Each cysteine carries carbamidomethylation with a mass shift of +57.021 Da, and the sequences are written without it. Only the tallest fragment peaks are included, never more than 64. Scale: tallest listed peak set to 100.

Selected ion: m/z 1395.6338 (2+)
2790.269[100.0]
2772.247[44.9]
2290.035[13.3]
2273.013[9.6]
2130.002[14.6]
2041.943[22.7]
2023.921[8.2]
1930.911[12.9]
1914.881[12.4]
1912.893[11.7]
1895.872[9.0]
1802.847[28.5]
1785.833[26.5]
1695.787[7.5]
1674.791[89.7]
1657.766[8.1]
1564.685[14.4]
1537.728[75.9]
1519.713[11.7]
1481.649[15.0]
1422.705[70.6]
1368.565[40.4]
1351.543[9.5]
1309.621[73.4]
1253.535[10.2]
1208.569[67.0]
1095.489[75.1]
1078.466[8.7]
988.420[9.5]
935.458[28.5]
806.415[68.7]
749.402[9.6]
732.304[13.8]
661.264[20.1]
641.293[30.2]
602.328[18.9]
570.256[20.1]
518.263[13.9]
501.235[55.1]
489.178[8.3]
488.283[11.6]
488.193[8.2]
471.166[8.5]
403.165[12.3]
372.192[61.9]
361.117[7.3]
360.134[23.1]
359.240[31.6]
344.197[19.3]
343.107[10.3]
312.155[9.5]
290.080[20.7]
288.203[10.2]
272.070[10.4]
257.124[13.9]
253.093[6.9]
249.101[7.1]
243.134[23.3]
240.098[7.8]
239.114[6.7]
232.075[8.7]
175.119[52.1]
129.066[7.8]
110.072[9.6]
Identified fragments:
175.119	y1 +R
288.203	y2 +L
359.240	y3 +A
488.283	y4 +E
602.328	y5 +N
806.415	y7 +GF
935.458	y8 +E
1095.489	y9 +C
1208.569	y10 +L
1309.621	y11 +T
1422.705	y12 +L
1537.728	y13 +D
1674.791	y14 +H
1802.847	y15 +Q
1930.911	y16 +Q
2130.002	y18 +AQ
2290.035	y19 +C
372.192	b3 +(-17.03)-QFI
501.235	b4 +E
661.264	b5 +C
732.304	b6 +A
988.420	b8 +QQ
1253.535	b10 +QH
1368.565	b11 +D
1481.649	b12 +L
1695.787	b14 +TL
1078.466	y9-NH3
1519.713	y13-H2O
1657.766	y14-NH3
1785.833	y15-NH3
1912.893	y16-H2O
2041.943	y17-NH3
2273.013	y19-NH3
1351.543	b11-NH3
1564.685	b13-H2O
344.197	a3
2790.269	precursor
232.075	internal CA
243.134	internal IE
253.093	internal HD
257.124	internal QQ
272.070	internal EC-H2O
290.080	internal EC
343.107	internal ECA-H2O
360.134	internal CAQ
361.117	internal ECA
403.165	internal IEC
488.193	internal CAQQ
489.178	internal ECAQ
110.072	immonium H
Candidate: (-17.03)-QFIECAQQQHDLTLCEGFNEALR
Assignment confidence: very high, 99%
Competing matches: none found
Modified residues: cyclisation to pyroglutamate on the N-terminus | Bond coverage: 19 of 22 | Protein match: Coiled-coil-helix-coiled-coil-helix domain-containing protein 10, mitochondrial-like isoform X1 (LOC118269093, A0A2H1WJ78) | Position in protein: 117-139 | Species: Spodoptera frugiperda | Neutral mass: 2789.253 Da | Order not fixed by the main ion series: Q1-I3, G17-F18

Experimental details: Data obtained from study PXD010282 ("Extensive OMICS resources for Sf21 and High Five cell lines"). Species listed for the study: Spodoptera frugiperda and Trichoplusia ni. Sample conditions: strain: Sf21; material: cells; extract: tryptic peptides, high pH reversed-phase prefractionated; method: MaxQuant Andromeda peak list, HCD FTMS. Digestion: trypsin. Where isotope peaks gave a fragment's charge, it was converted to its singly charged m/z.